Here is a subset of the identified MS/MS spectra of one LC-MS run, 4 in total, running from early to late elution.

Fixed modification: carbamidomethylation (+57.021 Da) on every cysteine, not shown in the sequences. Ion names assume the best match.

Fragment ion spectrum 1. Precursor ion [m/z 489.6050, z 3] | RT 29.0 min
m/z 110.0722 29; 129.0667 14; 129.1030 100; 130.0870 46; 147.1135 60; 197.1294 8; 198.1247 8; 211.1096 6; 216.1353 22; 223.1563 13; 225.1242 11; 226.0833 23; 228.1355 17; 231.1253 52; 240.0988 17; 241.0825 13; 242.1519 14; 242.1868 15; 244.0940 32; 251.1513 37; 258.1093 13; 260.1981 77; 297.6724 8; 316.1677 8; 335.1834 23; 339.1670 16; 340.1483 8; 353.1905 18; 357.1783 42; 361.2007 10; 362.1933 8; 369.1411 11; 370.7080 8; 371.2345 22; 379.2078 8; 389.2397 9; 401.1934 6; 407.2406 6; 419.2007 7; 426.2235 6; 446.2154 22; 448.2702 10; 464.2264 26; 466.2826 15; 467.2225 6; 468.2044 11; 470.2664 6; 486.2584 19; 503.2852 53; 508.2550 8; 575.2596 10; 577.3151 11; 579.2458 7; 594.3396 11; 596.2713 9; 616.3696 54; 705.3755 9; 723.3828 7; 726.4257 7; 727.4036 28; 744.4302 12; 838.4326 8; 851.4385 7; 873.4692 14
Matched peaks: 110.0722: immonium H; 129.1030: y1-H2O; 130.0870: y1-NH3; 147.1135: y1; 198.1247: b2-H2O; 216.1353: b2; 223.1563: int(HL-CO); 226.0833: int(NE-H2O); 228.1355: int(LN); 240.0988: int(QE-H2O); 242.1519: int(LQ); 242.1868: y2-H2O; 244.0940: int(NE); 251.1513: int(HL); 258.1093: int(QE); 260.1981: y2; 297.6724: b5++; 335.1834: b3-H2O; 339.1670: int(LNE-H2O); 353.1905: b3; 357.1783: int(LNE); 362.1933: b6++; 371.2345: y3-H2O; 379.2078: int(HLQ); 389.2397: y3; 426.2235: b7++; 448.2702: b4-H2O; 466.2826: b4; 470.2664: int(LNEL); 486.2584: y4-NH3; 503.2852: y4; 508.2550: int(HLQE); 577.3151: b5-NH3; 594.3396: b5; 616.3696: y5; 705.3755: b6-H2O; 723.3828: b6; 726.4257: y6-H2O; 727.4036: y6-NH3; 744.4302: y6; 851.4385: b7; 873.4692: y7
First choice: SKHLQEQLNELK (confidence 0.99)
Calculated monoisotopic mass: 1465.7889 Da
Bond coverage: 10 of 11
Protein match: Merlin (NF2, P35240)
Position in protein: 532-543

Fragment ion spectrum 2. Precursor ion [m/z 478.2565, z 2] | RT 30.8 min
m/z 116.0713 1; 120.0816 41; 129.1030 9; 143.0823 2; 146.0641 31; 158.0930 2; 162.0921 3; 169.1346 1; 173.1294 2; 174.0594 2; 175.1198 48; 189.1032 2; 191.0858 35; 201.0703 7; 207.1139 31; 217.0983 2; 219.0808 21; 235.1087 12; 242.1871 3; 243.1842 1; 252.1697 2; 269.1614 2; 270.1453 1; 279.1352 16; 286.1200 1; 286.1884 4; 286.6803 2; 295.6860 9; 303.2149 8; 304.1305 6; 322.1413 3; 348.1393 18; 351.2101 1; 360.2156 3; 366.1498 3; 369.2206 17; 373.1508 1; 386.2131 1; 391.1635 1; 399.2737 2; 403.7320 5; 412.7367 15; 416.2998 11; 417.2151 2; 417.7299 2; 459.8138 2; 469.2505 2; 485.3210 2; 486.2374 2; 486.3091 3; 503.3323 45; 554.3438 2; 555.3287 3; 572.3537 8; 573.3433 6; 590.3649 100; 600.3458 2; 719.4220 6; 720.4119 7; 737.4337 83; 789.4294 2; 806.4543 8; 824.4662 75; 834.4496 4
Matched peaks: 120.0816: immonium F; 158.0930: y1-NH3; 175.1198: y1; 191.0858: a2; 201.0703: b2-H2O; 207.1139: int(SF-CO); 217.0983: int(SF-H2O); 219.0808: b2; 235.1087: int(SF); 242.1871: int(LK); 252.1697: y4++; 286.1884: y2-NH3; 286.6803: y5-H2O++; 295.6860: y5++; 303.2149: y2; 304.1305: int(SFS-H2O); 322.1413: int(SFS); 348.1393: b3-H2O; 360.2156: y6-H2O++; 366.1498: b3; 369.2206: y6++; 399.2737: y3-NH3; 403.7320: y7-H2O++; 412.7367: y7++; 416.2998: y3; 469.2505: parent-H2O++; 485.3210: y4-H2O; 486.3091: y4-NH3; 503.3323: y4; 572.3537: y5-H2O; 573.3433: y5-NH3; 590.3649: y5; 719.4220: y6-H2O; 720.4119: y6-NH3; 737.4337: y6; 806.4543: y7-H2O; 824.4662: y7
First choice: MSFSSLKR (confidence 0.99)
Calculated monoisotopic mass: 954.4957 Da
Bond coverage: 7 of 7
Protein match: Merlin (NF2, P35240)
Position in protein: 9-16

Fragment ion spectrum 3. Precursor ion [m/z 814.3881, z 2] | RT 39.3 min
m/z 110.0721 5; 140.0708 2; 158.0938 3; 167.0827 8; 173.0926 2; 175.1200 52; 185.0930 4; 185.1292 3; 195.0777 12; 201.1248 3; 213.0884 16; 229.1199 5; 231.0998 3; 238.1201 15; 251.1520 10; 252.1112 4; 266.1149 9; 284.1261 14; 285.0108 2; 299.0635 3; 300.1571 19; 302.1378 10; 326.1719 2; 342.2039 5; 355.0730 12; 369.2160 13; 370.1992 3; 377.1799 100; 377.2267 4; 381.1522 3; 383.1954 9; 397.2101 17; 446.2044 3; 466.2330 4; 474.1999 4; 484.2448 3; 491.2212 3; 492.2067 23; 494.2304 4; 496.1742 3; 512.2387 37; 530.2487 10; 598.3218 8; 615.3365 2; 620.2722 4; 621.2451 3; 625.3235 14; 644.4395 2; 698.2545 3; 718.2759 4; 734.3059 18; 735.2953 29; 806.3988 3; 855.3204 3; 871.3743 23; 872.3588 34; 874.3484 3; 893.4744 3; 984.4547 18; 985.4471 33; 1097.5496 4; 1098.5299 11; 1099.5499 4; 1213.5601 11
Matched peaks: 110.0721: immonium H; 158.0938: y1-NH3; 173.0926: int(TA); 175.1200: y1; 185.1292: int(AL); 201.1248: int(LD-CO); 213.0884: b2-H2O; 229.1199: int(LD); 231.0998: b2; 251.1520: int(LH); 252.1112: int(HN); 284.1261: b3-H2O; 300.1571: int(ALD); 302.1378: b3; 342.2039: int(LDI); 377.1799: y3; 381.1522: int(HNE); 397.2101: b4-H2O; 474.1999: y4-H2O; 492.2067: y4; 512.2387: b5-H2O; 530.2487: b5; 621.2451: y5; 625.3235: b6-H2O; 718.2759: y6-NH3; 735.2953: y6; 855.3204: y7-NH3; 872.3588: y7; 893.4744: b8; 985.4471: y8; 1098.5299: y9; 1213.5601: y10
First choice: ETALDILHNEN[Deamidated]SDR (confidence 0.95)
Calculated monoisotopic mass: 1626.7485 Da
Bond coverage: 11 of 13
Protein match: Merlin (NF2, P35240)
Position in protein: 555-568

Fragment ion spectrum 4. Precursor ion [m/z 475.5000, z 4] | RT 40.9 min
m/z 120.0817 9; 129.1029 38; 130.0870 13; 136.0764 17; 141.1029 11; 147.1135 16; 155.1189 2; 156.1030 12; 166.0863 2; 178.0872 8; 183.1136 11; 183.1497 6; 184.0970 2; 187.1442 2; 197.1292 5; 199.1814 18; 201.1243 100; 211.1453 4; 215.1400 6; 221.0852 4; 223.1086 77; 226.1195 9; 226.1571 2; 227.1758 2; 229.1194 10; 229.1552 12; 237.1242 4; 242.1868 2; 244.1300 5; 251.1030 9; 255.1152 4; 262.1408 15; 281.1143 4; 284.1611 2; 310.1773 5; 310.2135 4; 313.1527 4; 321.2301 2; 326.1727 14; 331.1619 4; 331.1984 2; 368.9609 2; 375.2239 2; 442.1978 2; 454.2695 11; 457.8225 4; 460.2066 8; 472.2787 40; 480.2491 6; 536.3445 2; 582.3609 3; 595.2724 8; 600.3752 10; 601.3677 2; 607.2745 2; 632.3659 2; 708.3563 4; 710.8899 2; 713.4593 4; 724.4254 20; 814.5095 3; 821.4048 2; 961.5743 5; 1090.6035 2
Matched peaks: 120.0817: immonium F; 129.1029: y1-H2O; 130.0870: y1-NH3; 136.0764: immonium Y; 147.1135: y1; 183.1497: int(PL-CO); 187.1442: int(TI-CO); 197.1292: int(TI-H2O); 201.1243: a2; 211.1453: int(PL); 215.1400: int(TI); 223.1086: int(SY-CO); 226.1571: int(KP); 229.1194: b2; 242.1868: int(IK); 244.1300: y2-H2O; 251.1030: int(SY); 262.1408: y2; 313.1527: int(SDK-H2O); 326.1727: int(PLD); 331.1619: int(SDK); 375.2239: y3; 454.2695: y4-H2O; 460.2066: int(SDKE); 472.2787: y4; 582.3609: y5-H2O; 600.3752: y5; 710.8899: y12++; 713.4593: y6; 814.5095: y7; 961.5743: y8
First choice: N[Deamidated]ISYSDKEFTIKPLDK (confidence 0.99)
Calculated monoisotopic mass: 1897.9673 Da
Bond coverage: 10 of 15
Protein match: Merlin (NF2, P35240)
Position in protein: 263-278

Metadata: Source organism: Homo sapiens. Proteolysis: trypsin. The fragmentation method was HCD.